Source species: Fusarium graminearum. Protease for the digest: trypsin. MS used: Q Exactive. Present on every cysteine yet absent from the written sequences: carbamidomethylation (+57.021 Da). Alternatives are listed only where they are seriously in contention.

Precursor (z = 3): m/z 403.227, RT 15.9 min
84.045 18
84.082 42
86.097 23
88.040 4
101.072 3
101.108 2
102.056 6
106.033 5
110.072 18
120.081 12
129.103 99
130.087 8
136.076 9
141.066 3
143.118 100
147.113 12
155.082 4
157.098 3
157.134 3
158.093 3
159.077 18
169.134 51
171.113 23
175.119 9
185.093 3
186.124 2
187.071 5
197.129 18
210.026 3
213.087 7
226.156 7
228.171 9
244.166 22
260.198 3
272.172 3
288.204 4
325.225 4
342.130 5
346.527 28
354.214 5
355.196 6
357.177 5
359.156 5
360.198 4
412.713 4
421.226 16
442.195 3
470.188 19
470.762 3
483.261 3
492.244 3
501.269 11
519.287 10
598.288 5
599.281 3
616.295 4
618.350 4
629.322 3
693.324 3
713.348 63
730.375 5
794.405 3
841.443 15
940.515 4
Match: AVPVKPDEQPK 99%
PTMs: none | Calculated mass: 1206.6608 Da | Share of listed intensity explained: 69% | From protein: Nitrile-specifier protein 5 (FUG_LOCUS35062, A0A2H3FW02) | Position in protein: 105-115 | Species: Gibberella zeae | Observed mass: 1206.659 Da
Matched peaks:
84.045 18 immonium E-18
84.082 42 immonium K-17
86.097 23 unknown
88.040 4 immonium D
101.072 3 immonium Q
101.108 2 immonium K
102.056 6 immonium E
106.033 5 unknown
110.072 18 unknown
120.081 12 unknown
129.103 99 y1-18
130.087 8 y1-17
136.076 9 unknown
141.066 3 unknown
143.118 100 a2
147.113 12 y1
155.082 4 unknown
157.098 3 unknown
157.134 3 unknown
158.093 3 unknown
159.077 18 unknown
169.134 51 unknown
171.113 23 b2
175.119 9 unknown
185.093 3 unknown
186.124 2 unknown
187.071 5 unknown
197.129 18 unknown
210.026 3 unknown
213.087 7 unknown
226.156 7 y2-18
228.171 9 unknown
244.166 22 y2
260.198 3 unknown
272.172 3 unknown
288.204 4 unknown
325.225 4 PVK internal
342.130 5 PDE internal
346.527 28 y9^3
354.214 5 y3-18
355.196 6 y3-17
357.177 5 y6^2
359.156 5 unknown
360.198 4 unknown
412.713 4 y7-17^2
421.226 16 y7^2
442.195 3 unknown
470.188 19 PDEQ internal
470.762 3 y8^2
483.261 3 y4-18
492.244 3 unknown
501.269 11 y4
519.287 10 y9^2
598.288 5 y5-18
599.281 3 unknown
616.295 4 y5
618.350 4 unknown
629.322 3 unknown
693.324 3 unknown
713.348 63 y6
730.375 5 unknown
794.405 3 unknown
841.443 15 y7
940.515 4 y8